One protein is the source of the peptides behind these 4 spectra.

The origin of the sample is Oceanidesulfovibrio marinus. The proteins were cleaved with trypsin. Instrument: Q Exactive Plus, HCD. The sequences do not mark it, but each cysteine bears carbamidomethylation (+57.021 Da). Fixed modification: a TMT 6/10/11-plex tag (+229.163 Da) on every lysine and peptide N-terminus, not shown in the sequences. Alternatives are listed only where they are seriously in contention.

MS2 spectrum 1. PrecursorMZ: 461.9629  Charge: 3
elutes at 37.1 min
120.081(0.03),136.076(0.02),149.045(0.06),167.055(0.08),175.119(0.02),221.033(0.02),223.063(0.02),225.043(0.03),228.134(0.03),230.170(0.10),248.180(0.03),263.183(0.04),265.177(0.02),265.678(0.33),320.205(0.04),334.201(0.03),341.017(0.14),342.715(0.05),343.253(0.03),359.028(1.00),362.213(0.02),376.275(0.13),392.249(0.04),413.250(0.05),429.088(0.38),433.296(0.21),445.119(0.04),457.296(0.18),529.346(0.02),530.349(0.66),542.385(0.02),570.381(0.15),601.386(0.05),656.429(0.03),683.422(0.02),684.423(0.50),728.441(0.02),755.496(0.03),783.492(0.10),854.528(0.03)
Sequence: LNLNVAPGK
Reliability: 99%
Peak identities:
120.081(0.03) <unassigned>,136.076(0.02) <unassigned>,149.045(0.06) <unassigned>,167.055(0.08) <unassigned>,175.119(0.02) <unassigned>,221.033(0.02) <unassigned>,223.063(0.02) <unassigned>,225.043(0.03) <unassigned>,228.134(0.03) <internal NL>,230.170(0.10) <whole tag>,248.180(0.03) <unassigned>,263.183(0.04) <unassigned>,265.177(0.02) <unassigned>,265.678(0.33) <y3^2>,320.205(0.04) <unassigned>,334.201(0.03) <unassigned>,341.017(0.14) <unassigned>,342.715(0.05) <unassigned>,343.253(0.03) <b1>,359.028(1.00) <unassigned>,362.213(0.02) <unassigned>,376.275(0.13) <y1>,392.249(0.04) <unassigned>,413.250(0.05) <unassigned>,429.088(0.38) <unassigned>,433.296(0.21) <y2>,445.119(0.04) <unassigned>,457.296(0.18) <b2>,529.346(0.02) <unassigned>,530.349(0.66) <y3>,542.385(0.02) <a3>,570.381(0.15) <b3>,601.386(0.05) <y4>,656.429(0.03) <a4>,683.422(0.02) <y5-NH3>,684.423(0.50) <b4>,728.441(0.02) <unassigned>,755.496(0.03) <a5>,783.492(0.10) <b5>,854.528(0.03) <b6>

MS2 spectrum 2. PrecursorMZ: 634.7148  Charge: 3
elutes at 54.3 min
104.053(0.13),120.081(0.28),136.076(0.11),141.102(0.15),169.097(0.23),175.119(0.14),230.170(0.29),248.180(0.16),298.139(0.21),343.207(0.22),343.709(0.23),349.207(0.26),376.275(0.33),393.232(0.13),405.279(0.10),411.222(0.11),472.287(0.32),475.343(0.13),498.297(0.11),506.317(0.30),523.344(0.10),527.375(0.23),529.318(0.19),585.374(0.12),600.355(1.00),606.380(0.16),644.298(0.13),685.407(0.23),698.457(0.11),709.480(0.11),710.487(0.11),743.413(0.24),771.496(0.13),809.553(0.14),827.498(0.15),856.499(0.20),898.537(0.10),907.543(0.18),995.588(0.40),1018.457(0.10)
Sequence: EAVAPPIPAELLPTVR
Reliability: 99%
Peak identities:
104.053(0.13) <unassigned>,120.081(0.28) <unassigned>,136.076(0.11) <unassigned>,141.102(0.15) <unassigned>,169.097(0.23) <unassigned>,175.119(0.14) <y1>,230.170(0.29) <whole tag>,248.180(0.16) <unassigned>,298.139(0.21) <internal PAE>,343.207(0.22) <unassigned>,343.709(0.23) <unassigned>,349.207(0.26) <unassigned>,376.275(0.33) <unassigned>,393.232(0.13) <unassigned>,405.279(0.10) <unassigned>,411.222(0.11) <internal IPAE>,472.287(0.32) <y4>,475.343(0.13) <unassigned>,498.297(0.11) <y9^2>,506.317(0.30) <unassigned>,523.344(0.10) <unassigned>,527.375(0.23) <unassigned>,529.318(0.19) <b3>,585.374(0.12) <y5>,600.355(1.00) <b4>,606.380(0.16) <unassigned>,644.298(0.13) <unassigned>,685.407(0.23) <unassigned>,698.457(0.11) <y6>,709.480(0.11) <unassigned>,710.487(0.11) <unassigned>,743.413(0.24) <unassigned>,771.496(0.13) <unassigned>,809.553(0.14) <unassigned>,827.498(0.15) <y7>,856.499(0.20) <unassigned>,898.537(0.10) <y8>,907.543(0.18) <b7>,995.588(0.40) <y9>,1018.457(0.10) <unassigned>
Probably mixed in: ALIPFLPGGYPDQER (3+, m/z 634.69): 527.375 = b3 | 644.298 = y5 | 771.496 = b5 | 1018.457 = y9

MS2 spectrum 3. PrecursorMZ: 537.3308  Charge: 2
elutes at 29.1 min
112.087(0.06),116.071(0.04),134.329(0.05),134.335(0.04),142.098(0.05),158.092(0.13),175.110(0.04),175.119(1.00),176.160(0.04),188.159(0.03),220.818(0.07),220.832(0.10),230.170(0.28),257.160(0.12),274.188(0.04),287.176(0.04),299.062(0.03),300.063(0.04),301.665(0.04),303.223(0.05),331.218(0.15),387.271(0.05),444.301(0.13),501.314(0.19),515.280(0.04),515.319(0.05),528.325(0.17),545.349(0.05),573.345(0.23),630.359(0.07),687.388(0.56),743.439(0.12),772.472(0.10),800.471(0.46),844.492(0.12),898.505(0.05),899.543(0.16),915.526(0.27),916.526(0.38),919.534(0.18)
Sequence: TIENLVR
Reliability: 99%
Peak identities:
112.087(0.06) <immonium R-NH3>,116.071(0.04) <unassigned>,134.329(0.05) <unassigned>,134.335(0.04) <unassigned>,142.098(0.05) <unassigned>,158.092(0.13) <y1-NH3>,175.110(0.04) <unassigned>,175.119(1.00) <y1>,176.160(0.04) <unassigned>,188.159(0.03) <unassigned>,220.818(0.07) <unassigned>,220.832(0.10) <unassigned>,230.170(0.28) <whole tag>,257.160(0.12) <y2-NH3>,274.188(0.04) <y2>,287.176(0.04) <unassigned>,299.062(0.03) <unassigned>,300.063(0.04) <unassigned>,301.665(0.04) <unassigned>,303.223(0.05) <a1>,331.218(0.15) <b1>,387.271(0.05) <y3>,444.301(0.13) <b2>,501.314(0.19) <y4>,515.280(0.04) <unassigned>,515.319(0.05) <unassigned>,528.325(0.17) <p-H2O^2>,545.349(0.05) <a3>,573.345(0.23) <b3>,630.359(0.07) <y5>,687.388(0.56) <b4>,743.439(0.12) <y6>,772.472(0.10) <a5>,800.471(0.46) <b5>,844.492(0.12) <unassigned>,898.505(0.05) <unassigned>,899.543(0.16) <b6>,915.526(0.27) <unassigned>,916.526(0.38) <unassigned>,919.534(0.18) <unassigned>

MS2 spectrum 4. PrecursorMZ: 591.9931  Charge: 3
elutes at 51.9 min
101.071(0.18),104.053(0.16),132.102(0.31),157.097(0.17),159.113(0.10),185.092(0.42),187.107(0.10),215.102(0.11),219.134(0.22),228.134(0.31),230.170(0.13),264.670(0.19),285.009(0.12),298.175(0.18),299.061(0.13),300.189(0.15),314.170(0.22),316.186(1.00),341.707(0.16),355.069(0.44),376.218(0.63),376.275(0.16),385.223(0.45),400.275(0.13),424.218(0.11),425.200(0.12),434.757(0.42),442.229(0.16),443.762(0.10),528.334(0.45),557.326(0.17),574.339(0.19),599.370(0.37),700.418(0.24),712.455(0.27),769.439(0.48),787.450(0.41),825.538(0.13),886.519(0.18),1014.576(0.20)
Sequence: GLQATSVQVVDMPSL
Reliability: 99%
Peak identities:
101.071(0.18) <immonium Q>,104.053(0.16) <immonium M>,132.102(0.31) <y1>,157.097(0.17) <internal PS-CO>,159.113(0.10) <internal SV-CO>,185.092(0.42) <internal PS>,187.107(0.10) <internal SV>,215.102(0.11) <internal VD>,219.134(0.22) <y2>,228.134(0.31) <internal VQ>,230.170(0.13) <whole tag>,264.670(0.19) <unassigned>,285.009(0.12) <unassigned>,298.175(0.18) <y3-H2O>,299.061(0.13) <unassigned>,300.189(0.15) <unassigned>,314.170(0.22) <internal VVD>,316.186(1.00) <y3>,341.707(0.16) <unassigned>,355.069(0.44) <unassigned>,376.218(0.63) <unassigned>,376.275(0.16) <unassigned>,385.223(0.45) <unassigned>,400.275(0.13) <b2>,424.218(0.11) <unassigned>,425.200(0.12) <unassigned>,434.757(0.42) <unassigned>,442.229(0.16) <internal QVVD>,443.762(0.10) <unassigned>,528.334(0.45) <b3>,557.326(0.17) <unassigned>,574.339(0.19) <unassigned>,599.370(0.37) <b4>,700.418(0.24) <b5>,712.455(0.27) <unassigned>,769.439(0.48) <b6-H2O>,787.450(0.41) <b6>,825.538(0.13) <unassigned>,886.519(0.18) <b7>,1014.576(0.20) <b8>

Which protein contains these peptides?
HPF/RaiA family ribosome-associated protein (DQK91_18340, A0A6P1ZBH0).

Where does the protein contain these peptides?
TIENLVR (18-24), LNLNVAPGK (61-69), EAVAPPIPAELLPTVR (76-91), GLQATSVQVVDMPSL (175-189).

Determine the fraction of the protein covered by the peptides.
Covered: 47 of 189 residues = 25%.